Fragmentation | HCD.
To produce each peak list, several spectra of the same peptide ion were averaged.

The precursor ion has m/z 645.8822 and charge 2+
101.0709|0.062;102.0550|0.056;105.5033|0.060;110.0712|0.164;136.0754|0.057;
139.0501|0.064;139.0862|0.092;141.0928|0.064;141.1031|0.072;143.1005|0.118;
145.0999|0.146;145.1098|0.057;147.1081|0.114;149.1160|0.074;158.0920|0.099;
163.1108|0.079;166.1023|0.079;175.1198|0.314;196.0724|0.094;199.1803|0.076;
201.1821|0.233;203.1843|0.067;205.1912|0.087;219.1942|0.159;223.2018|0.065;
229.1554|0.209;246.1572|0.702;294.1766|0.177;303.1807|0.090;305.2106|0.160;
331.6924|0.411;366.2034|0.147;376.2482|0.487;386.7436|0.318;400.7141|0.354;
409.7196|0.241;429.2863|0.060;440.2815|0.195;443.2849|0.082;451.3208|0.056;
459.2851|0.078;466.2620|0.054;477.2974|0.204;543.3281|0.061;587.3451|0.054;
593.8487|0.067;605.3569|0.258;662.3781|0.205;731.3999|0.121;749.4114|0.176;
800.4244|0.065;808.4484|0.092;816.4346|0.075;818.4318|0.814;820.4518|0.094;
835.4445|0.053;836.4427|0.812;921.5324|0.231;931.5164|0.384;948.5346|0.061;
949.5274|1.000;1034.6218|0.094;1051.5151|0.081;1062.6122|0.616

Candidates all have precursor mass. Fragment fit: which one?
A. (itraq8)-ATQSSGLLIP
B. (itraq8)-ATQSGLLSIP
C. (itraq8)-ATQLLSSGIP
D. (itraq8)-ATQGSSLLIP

The peptide is (itraq8)-ATQGSSLLIP (D). Matched ions (b and y): 7 for A, 7 for B, 5 for C and 9 for D.

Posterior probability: 99%
Fragment assignments: y2 at 229.16, b1 at 376.25, b2 at 477.30, b3 at 605.36, b4 at 662.38, b5 at 749.41, b6 at 836.44, b7 at 949.53, b8 at 1062.61, b2-H2O at 459.29, b3-H2O at 587.35, b5-H2O at 731.40, b6-H2O at 818.43, b7-H2O at 931.52, a6 at 808.45, a7 at 921.53, a8 at 1034.62, immonium Q at 101.07, cleaved tag at 305.21